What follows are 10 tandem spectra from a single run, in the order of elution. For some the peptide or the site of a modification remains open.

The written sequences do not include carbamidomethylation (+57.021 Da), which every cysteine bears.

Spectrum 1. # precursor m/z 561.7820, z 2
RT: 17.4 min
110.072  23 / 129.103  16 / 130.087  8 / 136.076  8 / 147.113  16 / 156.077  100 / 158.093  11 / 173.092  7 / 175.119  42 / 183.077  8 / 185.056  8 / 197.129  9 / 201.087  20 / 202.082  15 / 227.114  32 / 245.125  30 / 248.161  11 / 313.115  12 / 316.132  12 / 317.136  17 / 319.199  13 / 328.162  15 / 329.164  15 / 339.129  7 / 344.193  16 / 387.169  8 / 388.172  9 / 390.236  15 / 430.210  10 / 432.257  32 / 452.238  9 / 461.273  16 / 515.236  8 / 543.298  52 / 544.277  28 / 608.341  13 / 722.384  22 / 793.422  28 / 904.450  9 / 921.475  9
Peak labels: y1+ +K 147.113, y2+ +T 248.161, y3+ +A 319.199, y4+ +A 390.236, y5+ +A 461.273, y6+ +F 608.341, y7+ +N 722.384, y8+ +A 793.422, y9+ +Q 921.475, b2+ +SN 202.082, y1-H2O+ 129.103, y1-NH3+ 130.087, y9-NH3+ 904.450, y9-H2O++ 452.238, b2-NH3+ 185.056, b3-NH3+ 313.115
Putative peptide: SNQANFAAATK
P(correct): 0.99
Runners-up: none
Bond coverage: 9 of 10
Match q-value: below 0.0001

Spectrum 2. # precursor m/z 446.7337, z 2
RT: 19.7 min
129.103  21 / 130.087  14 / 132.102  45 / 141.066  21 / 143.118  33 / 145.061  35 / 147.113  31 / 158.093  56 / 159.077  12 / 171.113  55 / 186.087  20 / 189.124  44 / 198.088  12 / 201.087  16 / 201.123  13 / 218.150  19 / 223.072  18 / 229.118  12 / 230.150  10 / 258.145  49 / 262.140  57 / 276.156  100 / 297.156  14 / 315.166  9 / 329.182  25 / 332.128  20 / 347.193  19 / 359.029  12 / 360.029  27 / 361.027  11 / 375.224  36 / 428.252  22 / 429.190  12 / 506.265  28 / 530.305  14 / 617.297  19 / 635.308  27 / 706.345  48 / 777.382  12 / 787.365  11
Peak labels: y5+ 530.305, y6++ +Y 347.193, y1-NH3+ 158.093
Putative peptide: AGAYGIQGR
P(correct): 0.70
Runners-up: GIEKGMEK picked at isotope +1 0.05
More than one sequence is compatible with the scan.
Likely also present: NAAEMIDK (2+), giving y1+ 147.113, b2+ 186.087, y2+ 262.140, y3+ 375.224, y4+ 506.265, y5+ 635.308, y6+ 706.345, y7+ 777.382

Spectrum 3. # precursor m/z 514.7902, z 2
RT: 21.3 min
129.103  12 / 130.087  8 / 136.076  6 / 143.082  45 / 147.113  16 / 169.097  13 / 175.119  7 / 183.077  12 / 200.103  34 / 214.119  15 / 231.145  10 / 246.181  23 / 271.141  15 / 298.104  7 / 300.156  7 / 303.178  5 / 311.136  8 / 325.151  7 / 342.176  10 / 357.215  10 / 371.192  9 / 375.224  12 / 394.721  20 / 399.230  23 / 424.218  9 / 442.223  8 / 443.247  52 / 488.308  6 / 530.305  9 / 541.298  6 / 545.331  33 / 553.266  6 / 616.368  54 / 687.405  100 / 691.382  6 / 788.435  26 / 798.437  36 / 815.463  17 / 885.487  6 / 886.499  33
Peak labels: y1+ +K 147.113, y2+ +V 246.181, y3+ +E 375.224, y4+ +L 488.308, y5+ +G 545.331, y6+ +A 616.368, y7+ +A 687.405, y8+ +Q 815.463, y9+ +A 886.499, b2+ +AA 143.082, b3+ +A 214.119, b4+ +Q 342.176, y1-H2O+ 129.103, y1-NH3+ 130.087, y3-H2O+ 357.215, y8-NH3+ 798.437, y8-H2O++ 399.230, b4-NH3+ 325.151, int AQ 200.103, int AAQ 271.141, int GLE 300.156, int AGLE 371.192
Putative peptide: AAAQAAGLEVK
P(correct): 0.99
Runners-up: none
Bond coverage: 9 of 10
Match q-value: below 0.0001

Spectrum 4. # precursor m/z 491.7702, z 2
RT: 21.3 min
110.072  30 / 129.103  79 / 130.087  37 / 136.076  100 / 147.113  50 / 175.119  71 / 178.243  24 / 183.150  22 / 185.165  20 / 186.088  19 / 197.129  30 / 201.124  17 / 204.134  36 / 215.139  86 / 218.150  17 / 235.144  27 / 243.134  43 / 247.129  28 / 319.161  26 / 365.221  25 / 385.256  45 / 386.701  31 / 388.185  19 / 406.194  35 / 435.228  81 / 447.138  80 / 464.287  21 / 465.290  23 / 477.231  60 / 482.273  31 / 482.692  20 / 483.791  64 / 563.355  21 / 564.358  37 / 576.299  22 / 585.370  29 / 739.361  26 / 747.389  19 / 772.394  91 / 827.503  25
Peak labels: y1+ +R 175.119, y8+ 772.394, y8++ 386.701, y9++ +P 435.228, b4+ 365.221, b5+ +V 464.287, a2+ 183.150
Putative peptide: IPPGVDTGAR
P(correct): 0.99
Runners-up: none
Bond coverage: 5 of 9
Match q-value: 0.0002

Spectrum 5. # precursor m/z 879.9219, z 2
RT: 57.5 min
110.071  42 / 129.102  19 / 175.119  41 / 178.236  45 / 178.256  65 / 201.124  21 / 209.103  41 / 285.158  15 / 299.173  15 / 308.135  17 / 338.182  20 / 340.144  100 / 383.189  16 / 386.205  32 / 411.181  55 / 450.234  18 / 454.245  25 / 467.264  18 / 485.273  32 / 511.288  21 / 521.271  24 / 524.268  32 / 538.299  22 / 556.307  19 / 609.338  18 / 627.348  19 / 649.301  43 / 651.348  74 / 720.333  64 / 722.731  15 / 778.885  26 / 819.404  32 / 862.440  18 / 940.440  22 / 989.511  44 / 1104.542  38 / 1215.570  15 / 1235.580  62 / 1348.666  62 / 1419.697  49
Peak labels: y6+ 649.301, y7+ +A 720.333, y8+ +V 819.404, y10+ +GL 989.511, y11+ +D 1104.542, y12+ +M 1235.580, y13+ +L 1348.666, y14+ +A 1419.697, y15++ +H 778.885, b3+ +MAH 340.144, b4+ +A 411.181, b5+ +L 524.268, b9+ 940.440, y1-H2O+ 129.102, a4+ 383.189, int AH 209.103, int VAGG 285.158, immonium H 110.071
Putative peptide: MAHALMDGLVAGGCEVK
P(correct): 0.99
Runners-up: none
Bond coverage: 9 of 16
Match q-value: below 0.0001

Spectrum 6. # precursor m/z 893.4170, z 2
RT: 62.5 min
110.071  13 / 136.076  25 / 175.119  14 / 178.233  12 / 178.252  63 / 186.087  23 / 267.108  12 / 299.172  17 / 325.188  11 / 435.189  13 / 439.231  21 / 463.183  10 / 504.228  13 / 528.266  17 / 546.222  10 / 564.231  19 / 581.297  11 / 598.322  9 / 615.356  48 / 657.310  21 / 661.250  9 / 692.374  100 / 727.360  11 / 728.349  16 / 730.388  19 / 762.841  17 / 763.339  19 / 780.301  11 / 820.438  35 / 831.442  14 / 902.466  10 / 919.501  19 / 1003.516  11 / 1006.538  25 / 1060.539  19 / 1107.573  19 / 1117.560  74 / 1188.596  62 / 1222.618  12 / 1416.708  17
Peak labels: y1+ +R 175.119, y3+ +TY 439.231, y6+ +PGV 692.374, y7+ +Q 820.438, y8+ +V 919.501, y9+ +S 1006.538, y10+ +T 1107.573, y11+ +D 1222.618, b4+ 463.183, b5+ +T 564.231, b7+ +DT 780.301, y8-NH3+ 902.466, b5-H2O+ 546.222, b6-H2O+ 661.250, a4+ 435.189, int VQP 325.188, immonium Y 136.076
Putative peptide: [-17.0265]-QTSYTDTSVQPGVTYR
P(correct): 0.99
Runners-up: none
Bond coverage: 9 of 15
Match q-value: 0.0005
Likely also present: ANLADLAGGTATDNAAIAR (2+), giving b2+ 186.087, b3+ 299.172, b6+ 598.322, y6+ 615.356, y7+ 730.388, y10+ 1003.516, y11+ 1060.539, y12+ 1117.560, y13+ 1188.596, y15+ 1416.708

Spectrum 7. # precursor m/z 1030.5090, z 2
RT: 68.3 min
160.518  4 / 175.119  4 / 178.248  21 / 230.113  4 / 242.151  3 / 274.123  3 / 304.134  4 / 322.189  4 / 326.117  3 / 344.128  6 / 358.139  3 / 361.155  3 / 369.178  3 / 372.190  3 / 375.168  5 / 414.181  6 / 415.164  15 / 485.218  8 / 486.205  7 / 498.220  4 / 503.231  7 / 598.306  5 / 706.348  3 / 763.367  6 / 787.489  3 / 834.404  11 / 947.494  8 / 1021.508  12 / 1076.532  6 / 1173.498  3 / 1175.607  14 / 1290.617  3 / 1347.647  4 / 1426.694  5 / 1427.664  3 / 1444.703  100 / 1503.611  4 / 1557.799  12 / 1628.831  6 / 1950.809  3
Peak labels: y1+ +R 175.119, y8+ 706.348, y9+ +G 763.367, y10+ +A 834.404, y11+ +I 947.494, y12+ +E 1076.532, y13+ +V 1175.607, y14+ +D 1290.617, y15+ +G 1347.647, y16+ +P 1444.703, y17+ +L 1557.799, y18+ +A 1628.831, b2+ +QT 230.113, b3+ +M 361.155, b5+ +AA 503.231, y16-H2O+ 1426.694, y16-NH3+ 1427.664, b3-NH3+ 344.128, b4-H2O+ 414.181, b4-NH3+ 415.164, b5-H2O+ 485.218, b5-NH3+ 486.205, b6-H2O+ 598.306, p-H2O++ 1021.508, int IAG 242.151, int MAA 274.123, int TMA 304.134, int PGDV 369.178, int TMAA 375.168, int PGDVE 498.220
Putative peptide: QTMAALPGDVEIAGAGTTGSGR
P(correct): 0.99
Runners-up: none
Bond coverage: 14 of 21
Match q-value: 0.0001

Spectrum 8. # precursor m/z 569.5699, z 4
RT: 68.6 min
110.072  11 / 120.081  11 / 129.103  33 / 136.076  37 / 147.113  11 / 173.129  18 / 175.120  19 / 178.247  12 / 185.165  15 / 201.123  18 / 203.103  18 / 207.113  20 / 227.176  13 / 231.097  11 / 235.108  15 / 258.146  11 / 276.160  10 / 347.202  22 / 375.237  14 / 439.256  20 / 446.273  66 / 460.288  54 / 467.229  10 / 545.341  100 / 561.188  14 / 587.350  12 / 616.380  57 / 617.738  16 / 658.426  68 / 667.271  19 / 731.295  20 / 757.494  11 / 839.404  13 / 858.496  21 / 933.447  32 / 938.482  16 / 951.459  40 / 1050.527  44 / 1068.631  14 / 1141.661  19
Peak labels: y1+ +K 147.113, y8+ 858.496, y10+ +PL 1068.631, y1-H2O+ 129.103, immonium H 110.072
Putative peptide: AAMKPIPTLM[+15.9949]HPLPSVDLVTK
P(correct): 0.30
Runners-up: AAM[+15.9949]KPIPTLMHPLPSVDLVTK 0.30
The fragments leave the site open.
Likely also present: YAGFKPDATVIVATVR (3+), giving y1+ 175.120, b2+ 235.108, y3+ 375.237, y4+ 446.273, y5+ 545.341, y6+ 658.426, y7+ 757.494, b9+ 951.459, b10+ 1050.527, y11+ 1141.661

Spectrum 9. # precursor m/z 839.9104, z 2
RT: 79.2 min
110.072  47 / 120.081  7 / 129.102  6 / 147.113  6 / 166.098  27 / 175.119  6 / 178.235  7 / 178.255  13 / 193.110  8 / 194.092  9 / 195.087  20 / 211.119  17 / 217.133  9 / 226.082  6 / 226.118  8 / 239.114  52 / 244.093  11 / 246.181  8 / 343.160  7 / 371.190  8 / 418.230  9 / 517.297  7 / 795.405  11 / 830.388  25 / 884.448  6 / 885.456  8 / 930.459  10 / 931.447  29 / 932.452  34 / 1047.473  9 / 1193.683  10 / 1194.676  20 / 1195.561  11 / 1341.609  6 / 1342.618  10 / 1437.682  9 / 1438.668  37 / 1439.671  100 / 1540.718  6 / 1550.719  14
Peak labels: y1+ +K 147.113, y2+ +V 246.181, y4+ +GD 418.230, y5+ +V 517.297, y7+ +FM 795.405, b2+ +QD 244.093, b3+ +V 343.160, y1-H2O+ 129.102, b2-H2O+ 226.082, immonium F 120.081
Putative peptide: QDVAENNLFMVGDVK
P(correct): 0.90
Runners-up: none
Bond coverage: 7 of 14
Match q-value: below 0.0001

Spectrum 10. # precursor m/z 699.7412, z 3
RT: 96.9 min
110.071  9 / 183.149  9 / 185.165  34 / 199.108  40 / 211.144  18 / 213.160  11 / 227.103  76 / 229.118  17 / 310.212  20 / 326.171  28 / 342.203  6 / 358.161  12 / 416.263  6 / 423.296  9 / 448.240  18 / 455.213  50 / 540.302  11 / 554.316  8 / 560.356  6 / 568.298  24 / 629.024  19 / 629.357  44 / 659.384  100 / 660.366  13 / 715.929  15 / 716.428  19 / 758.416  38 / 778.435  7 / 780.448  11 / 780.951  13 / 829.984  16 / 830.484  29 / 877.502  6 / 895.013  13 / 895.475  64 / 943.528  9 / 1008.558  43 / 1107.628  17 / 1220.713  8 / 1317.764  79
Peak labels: y3+ +LQR 416.263, y6+ +VNE 758.416, y7+ +H 895.475, y7++ 448.240, y8+ +I 1008.558, y9+ +V 1107.628, y9++ 554.316, y10+ +L 1220.713, y11+ +P 1317.764, y11++ 659.384, y12++ +I 715.929, y14++ +VE 829.984, y16+++ +PE 629.024, b2+ +VL 213.160, b3+ +P 310.212, b7+ 780.448, b8+ +P 877.502, a2+ 185.165, int LP-CO 183.149, int PE-CO 199.108, int LP 211.144, int PE 227.103, int EV 229.118, int PEV 326.171, int VEI 342.203, int EVE 358.161, int IPLV 423.296, int PEVE 455.213, int PLVIH 560.356, int PEVEI 568.298, immonium H 110.071, y12++ isotope 716.428, y14++ isotope 830.484
Putative peptide: VLPEVEIPLVIHVNELQR
P(correct): 0.99
Runners-up: none
Bond coverage: 11 of 17
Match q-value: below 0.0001

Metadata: Derived from Moorella thermoacetica ATCC 39073. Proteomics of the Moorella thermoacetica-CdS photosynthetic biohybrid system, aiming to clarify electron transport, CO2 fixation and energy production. Proteins extracted with 1% SDS and 8 M urea, sonicated, trypsin digested, C18 spin column cleanup; EASY-nano-LC 1200 coupled to Orbitrap Fusion Lumos, DDA, label-free. The sample: strain: ATCC 39073. Peptides were generated by digestion with trypsin. The spectra come from Orbitrap Fusion Lumos, and fragmentation was by HCD.